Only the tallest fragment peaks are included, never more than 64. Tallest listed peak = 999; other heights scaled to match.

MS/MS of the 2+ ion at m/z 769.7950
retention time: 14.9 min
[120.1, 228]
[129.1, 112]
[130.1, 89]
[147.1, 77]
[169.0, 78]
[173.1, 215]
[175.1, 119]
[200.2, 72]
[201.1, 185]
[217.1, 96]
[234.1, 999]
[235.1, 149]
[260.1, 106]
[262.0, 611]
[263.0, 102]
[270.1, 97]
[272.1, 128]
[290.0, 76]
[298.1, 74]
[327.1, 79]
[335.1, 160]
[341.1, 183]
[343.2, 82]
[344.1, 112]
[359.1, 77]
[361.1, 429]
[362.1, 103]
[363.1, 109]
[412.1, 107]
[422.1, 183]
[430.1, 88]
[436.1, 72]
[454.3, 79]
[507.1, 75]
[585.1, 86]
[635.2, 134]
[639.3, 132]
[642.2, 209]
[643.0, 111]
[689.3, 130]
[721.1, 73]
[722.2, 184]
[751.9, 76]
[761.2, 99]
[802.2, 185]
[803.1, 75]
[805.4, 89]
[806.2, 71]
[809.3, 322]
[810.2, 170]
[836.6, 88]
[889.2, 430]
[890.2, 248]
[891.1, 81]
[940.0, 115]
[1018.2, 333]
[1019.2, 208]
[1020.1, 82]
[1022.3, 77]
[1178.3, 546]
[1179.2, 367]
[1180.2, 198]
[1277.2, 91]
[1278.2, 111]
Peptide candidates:
#1 NFVC[Carbamidomethyl]ESC[Carbamidomethyl]GYSC[Carbamidomethyl]R, 99%
Molecular formula: C61H91N19O22S3
Bonds covered: 10 of 11
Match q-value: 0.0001
Protein: LD35215p (Dmel\CG2129, Q9W3J4)
Protein positions: 351-362
Stretches of unproven order: N1-F2
Fragment ions: y1 = 175.1 | y2 = 335.1 | y3 = 422.1 | y4 = 585.1 | y5 = 642.2 | y6 = 802.2 | y7 = 889.2 | y8 = 1018.2 | y9 = 1178.3 | y10 = 1277.2 | y10^2 = 639.3 | b2 = 262.0 | b3 = 361.1 | y7-H2O^2 = 436.1 | b3-H2O = 343.2 | b3-NH3 = 344.1 | a2 = 234.1 | immonium F = 120.1 | b3 13C = 362.1 | y5 13C = 643.0 | y6 13C = 803.1 | y7 13C = 890.2 | y8 13C = 1019.2 | y9 13C = 1179.2

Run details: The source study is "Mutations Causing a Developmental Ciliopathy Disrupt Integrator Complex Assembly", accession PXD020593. Species in the dataset: Drosophila melanogaster and Homo sapiens. Conditions of this sample: strain: S2. The enzyme used for digestion was trypsin. Acquired on Orbitrap Fusion. The fragment scans are low resolution (about ±0.5 m/z).